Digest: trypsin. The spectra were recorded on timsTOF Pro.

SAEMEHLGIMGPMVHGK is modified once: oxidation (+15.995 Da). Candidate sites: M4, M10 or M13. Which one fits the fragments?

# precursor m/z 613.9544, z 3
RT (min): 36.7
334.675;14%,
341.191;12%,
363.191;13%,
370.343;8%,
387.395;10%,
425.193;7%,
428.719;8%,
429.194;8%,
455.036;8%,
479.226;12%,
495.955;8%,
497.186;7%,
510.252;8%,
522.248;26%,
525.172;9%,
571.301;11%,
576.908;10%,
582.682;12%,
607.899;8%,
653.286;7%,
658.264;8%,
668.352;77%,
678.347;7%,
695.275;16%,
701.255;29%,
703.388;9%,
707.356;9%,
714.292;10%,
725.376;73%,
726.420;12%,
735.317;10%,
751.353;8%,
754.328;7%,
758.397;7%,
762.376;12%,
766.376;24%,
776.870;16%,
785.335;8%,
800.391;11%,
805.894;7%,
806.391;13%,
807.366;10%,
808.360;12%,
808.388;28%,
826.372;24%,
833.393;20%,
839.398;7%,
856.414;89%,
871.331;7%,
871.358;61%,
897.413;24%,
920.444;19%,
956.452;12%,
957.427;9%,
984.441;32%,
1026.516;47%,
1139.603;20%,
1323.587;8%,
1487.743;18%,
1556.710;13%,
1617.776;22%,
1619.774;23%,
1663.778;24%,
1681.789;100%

site: M4 | peptide: SAEM(+15.99)EHLGIMGPMVHGK. The site that agrees with y8 at 856.414, b8 at 871.358 and y10 at 1026.516 is M4 and not M10. Evidence: y6 at 668.352, y7 at 725.376 and y8 at 856.414. Fits M4. Does not fit M13.

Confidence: secure
Peak annotations:
y3 341.191
y7(2+) 363.191
int MVHG 425.193
int PMVHG 522.248
y5 571.301
y6 668.352
b6 701.255
y7 725.376
y14(2+) 776.870
b8-CH4SO 807.366
y8 856.414
b8 871.358
b9-CH4SO 920.444
a9 956.452
b9 984.441
y10 1026.516
y11 1139.603
y15-CH4SO 1617.776
y15-H2O 1663.778
y15 1681.789